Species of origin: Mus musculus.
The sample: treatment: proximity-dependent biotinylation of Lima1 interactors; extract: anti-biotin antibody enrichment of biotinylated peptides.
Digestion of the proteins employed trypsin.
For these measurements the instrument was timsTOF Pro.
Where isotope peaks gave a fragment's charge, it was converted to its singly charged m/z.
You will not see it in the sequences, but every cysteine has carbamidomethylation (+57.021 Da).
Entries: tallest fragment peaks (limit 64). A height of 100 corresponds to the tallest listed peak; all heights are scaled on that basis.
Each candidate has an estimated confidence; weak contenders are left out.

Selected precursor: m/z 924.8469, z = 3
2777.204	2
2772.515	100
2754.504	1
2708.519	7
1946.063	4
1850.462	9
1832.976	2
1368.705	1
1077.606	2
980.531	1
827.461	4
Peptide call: RWLPAGDALLQM[Oxidation]ITIHLPSPVTAQK - 60%
Measured neutral mass: 2771.519 Da
Peak annotations:
ion	m/z
y8	827.461
y10	1077.606
b9	980.531
b12	1368.705
b16	1832.976
b17	1946.063
prec	2772.515